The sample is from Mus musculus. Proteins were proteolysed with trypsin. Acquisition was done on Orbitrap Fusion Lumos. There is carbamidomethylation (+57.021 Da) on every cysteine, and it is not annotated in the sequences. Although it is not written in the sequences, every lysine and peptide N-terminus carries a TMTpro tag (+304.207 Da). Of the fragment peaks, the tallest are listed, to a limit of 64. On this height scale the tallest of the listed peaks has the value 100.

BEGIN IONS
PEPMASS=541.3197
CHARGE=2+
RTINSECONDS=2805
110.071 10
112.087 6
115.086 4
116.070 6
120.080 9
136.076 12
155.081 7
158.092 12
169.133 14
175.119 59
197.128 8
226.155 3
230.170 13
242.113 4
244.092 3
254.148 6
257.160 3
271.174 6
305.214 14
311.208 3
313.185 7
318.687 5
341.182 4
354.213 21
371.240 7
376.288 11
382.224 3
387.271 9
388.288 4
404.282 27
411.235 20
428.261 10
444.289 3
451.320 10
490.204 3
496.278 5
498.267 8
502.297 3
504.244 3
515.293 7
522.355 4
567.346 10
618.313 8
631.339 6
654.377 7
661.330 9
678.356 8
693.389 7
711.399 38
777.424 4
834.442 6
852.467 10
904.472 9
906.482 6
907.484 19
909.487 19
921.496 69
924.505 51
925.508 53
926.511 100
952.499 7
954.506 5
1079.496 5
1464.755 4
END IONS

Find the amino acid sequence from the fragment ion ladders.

Precursor: m/z 541.3197; charge: 2+; neutral mass: 1080.625 Da.

y ladder, starting at 19.018 for water plus a proton, read from the C-terminus:
y1 175.119: +156.101 = R
y3 371.240: +196.121 = a gap (could be P + V, in either order)
y4 428.261: +57.021 = G
y5 515.293: +87.032 = S
y6 678.356: +163.063 = Y
From the last y ion up to MH+: 403.28 = V with the terminal +304.21

b series read N-terminus first; origin at a proton (1.007):
b1 404.282: +403.275 = V with the terminal +304.21
b2 567.346: +163.064 = Y
b3 654.377: +87.031 = S
b4 711.399: +57.022 = G
Step from the last b ion to MH+ less water: 352.22 = a stretch of undetermined residues

That gives VYSG<gap 196.121>R; these steps do not settle the rest.

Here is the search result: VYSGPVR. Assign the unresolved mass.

196.121: PV, 196.121 by calculation
Whole peptide: calculated 1080.625 Da, measured 1080.625.

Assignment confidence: firm
Assignments: {"y1": 175.12, "b4": 711.40, "b1": 404.28, "y3-NH3": 354.21, "y4-NH3": 411.24, "tag ion": 305.21, "y1-NH3": 158.09, "immonium Y": 136.08, "a1": 376.29, "y4": 428.26, "b2": 567.35, "y6-NH3": 661.33, "y6": 678.36, "y5-NH3": 498.27, "b3": 654.38, "b4-H2O": 693.39, "y3": 371.24, "y5": 515.29, "internal-GPV": 254.15, "immonium R-NH3": 112.09, "internal-SGP": 242.11, "internal-SGPV": 341.18, "y2-NH3": 257.16}